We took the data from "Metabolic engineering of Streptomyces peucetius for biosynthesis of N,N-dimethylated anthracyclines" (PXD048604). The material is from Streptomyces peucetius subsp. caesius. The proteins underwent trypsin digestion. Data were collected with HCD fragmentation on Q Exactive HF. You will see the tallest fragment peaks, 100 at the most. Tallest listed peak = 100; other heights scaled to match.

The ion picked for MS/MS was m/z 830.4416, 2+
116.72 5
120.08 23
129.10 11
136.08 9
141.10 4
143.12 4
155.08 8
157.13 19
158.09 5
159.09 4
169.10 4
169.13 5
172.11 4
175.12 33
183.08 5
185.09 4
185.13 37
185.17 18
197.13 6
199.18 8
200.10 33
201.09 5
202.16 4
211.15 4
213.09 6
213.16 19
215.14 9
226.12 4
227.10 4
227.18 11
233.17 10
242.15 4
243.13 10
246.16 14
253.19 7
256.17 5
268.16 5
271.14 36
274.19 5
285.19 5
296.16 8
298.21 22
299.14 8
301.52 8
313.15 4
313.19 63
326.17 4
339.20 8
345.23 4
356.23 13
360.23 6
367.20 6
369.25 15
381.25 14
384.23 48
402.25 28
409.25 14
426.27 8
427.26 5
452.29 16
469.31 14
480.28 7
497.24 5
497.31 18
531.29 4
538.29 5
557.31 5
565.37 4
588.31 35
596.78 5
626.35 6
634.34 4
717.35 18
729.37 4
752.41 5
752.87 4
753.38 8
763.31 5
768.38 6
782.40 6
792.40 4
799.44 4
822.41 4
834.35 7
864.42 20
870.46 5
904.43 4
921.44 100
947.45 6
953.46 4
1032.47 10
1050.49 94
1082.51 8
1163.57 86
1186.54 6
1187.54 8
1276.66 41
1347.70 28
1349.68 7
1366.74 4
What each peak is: 120.08 is imm F, 157.13 is a2, 158.09 is y1-17, 172.11 is int(AQ-28), 175.12 is y1, 185.13 is b2, 199.18 is int(LL-28), 200.10 is int(AQ), 215.14 is int(LE-28), 227.18 is int(LL), 243.13 is int(LE), 271.14 is int(AQA), 274.19 is y2, 285.19 is a3, 296.16 is b3-17, 298.21 is int(ALL), 313.19 is b3, 345.23 is y3, 356.23 is a4, 367.20 is b4-17, 384.23 is b4, 402.25 is y4, 426.27 is int(QALL), 427.26 is int(ALLE), 469.31 is a5, 480.28 is b5-17, 497.31 is b5, 531.29 is y5, 588.31 is y6, 717.35 is y7, 864.42 is y8, 921.44 is y9, 1032.47 is y10-18, 1050.49 is y10, 1163.57 is y11, 1276.66 is y12, 1347.70 is y13
Assignment: IAQALLEGFEGEGAVR
Match probability: 99%
Mods: none
Calculated monoisotopic mass: 1658.8628 Da
Error: +3.5 ppm
Matched intensity: 69%
Precursor neutral mass: 1658.869 Da
Stretches of unproven order: I1-A2